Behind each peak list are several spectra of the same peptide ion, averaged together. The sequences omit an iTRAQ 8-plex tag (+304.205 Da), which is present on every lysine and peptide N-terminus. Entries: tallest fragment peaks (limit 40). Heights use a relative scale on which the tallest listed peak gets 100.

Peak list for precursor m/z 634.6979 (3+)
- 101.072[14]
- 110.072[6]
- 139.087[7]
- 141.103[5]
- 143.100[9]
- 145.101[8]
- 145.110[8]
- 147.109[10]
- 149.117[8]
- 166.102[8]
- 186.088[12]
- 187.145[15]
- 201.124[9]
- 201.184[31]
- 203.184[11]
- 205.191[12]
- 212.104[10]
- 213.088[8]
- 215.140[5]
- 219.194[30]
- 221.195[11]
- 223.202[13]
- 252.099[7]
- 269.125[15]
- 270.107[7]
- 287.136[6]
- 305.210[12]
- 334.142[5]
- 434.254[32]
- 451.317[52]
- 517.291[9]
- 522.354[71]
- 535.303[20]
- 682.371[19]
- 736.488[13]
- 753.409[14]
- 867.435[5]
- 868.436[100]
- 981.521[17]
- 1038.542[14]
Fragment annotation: [(101.072, "Imm-Q"), (186.088, "internal GQ"), (187.145, "internal TL-CO"), (215.140, "internal TL"), (269.125, "internal GQT-H2O"), (287.136, "internal GQT"), (305.210, "tag ion"), (334.142, "internal FAD"), (434.254, "b1+"), (451.317, "y1+"), (517.291, "b2-H2O+"), (522.354, "y2+"), (535.303, "b2+"), (682.371, "b3+"), (736.488, "y4+"), (753.409, "b4+"), (868.436, "b5+"), (981.521, "b6+"), (1038.542, "b7+")]
Leading candidate: ETFADIGQTLAK
Conf.: secure
Formula: C71[13C]14H140N20[15N]2O26
Monoisotopic mass: 1901.0720 Da
Explained intensity: 67%
Bond coverage: 10 of 11
Source protein: Phosphopentomutase (deoB, P0A6K6)
Position in protein: 382-393

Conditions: The sample originates from Escherichia coli. Fragmentation technique: HCD.